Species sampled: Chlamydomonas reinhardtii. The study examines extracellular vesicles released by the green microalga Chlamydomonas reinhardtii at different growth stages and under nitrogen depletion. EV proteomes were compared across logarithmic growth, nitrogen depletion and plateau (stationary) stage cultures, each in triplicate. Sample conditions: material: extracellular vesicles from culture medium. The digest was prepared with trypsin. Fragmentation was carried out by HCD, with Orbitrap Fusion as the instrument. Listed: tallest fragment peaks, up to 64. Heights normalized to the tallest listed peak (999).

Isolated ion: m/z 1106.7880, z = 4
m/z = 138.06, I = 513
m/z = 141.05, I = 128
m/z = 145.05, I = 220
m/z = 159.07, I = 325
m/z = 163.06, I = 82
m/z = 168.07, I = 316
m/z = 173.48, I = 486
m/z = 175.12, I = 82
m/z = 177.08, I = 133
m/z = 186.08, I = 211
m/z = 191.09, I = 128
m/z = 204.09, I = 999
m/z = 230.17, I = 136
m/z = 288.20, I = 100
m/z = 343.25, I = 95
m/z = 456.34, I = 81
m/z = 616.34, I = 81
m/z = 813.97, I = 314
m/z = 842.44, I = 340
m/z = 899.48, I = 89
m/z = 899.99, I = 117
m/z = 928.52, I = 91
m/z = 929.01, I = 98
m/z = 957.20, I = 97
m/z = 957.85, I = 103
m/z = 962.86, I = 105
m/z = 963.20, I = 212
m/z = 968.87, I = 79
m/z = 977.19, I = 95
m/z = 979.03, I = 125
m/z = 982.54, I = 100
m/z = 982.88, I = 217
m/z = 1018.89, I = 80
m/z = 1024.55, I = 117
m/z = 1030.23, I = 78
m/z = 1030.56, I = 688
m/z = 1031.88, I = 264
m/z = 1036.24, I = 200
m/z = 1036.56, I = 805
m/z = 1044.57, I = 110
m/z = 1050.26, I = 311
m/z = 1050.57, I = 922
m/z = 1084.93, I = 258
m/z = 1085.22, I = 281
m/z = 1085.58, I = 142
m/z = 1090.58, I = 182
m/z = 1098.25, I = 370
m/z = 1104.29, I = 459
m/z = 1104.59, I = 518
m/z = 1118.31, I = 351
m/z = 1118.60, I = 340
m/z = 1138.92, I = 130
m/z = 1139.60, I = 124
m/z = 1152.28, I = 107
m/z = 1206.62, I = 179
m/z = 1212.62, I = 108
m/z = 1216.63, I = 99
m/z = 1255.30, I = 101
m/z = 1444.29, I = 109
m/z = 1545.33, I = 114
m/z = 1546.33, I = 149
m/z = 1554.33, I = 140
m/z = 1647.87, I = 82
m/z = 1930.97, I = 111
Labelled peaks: y1 +R (175.12), y2 +L (288.20), y5 +QAE (616.34), y7 +PE (842.44), y12^2 (813.97), y14^2 +GD (899.99), y16^2 +SA (979.03), b1 +[TMT6plex]-L (343.25), b2 +L (456.34), HexNAc fragment oxonium (138.06), HexNAc-2H2O oxonium (168.07), HexNAc-H2O oxonium (186.08), HexNAc oxonium (204.09), Y1^2 (1546.33), Y2^2 (1647.87), whole tag (230.17)
Likeliest peptide: [TMT6plex]-LLSAGNFSAGDTVNIK[TMT6plex]PEQAELR, glycosylated (about 1534 Da of glycan, composition uncertain), taking the precursor as the M+2 isotope peak - 0.90
Measured neutral mass: 4423.123 Da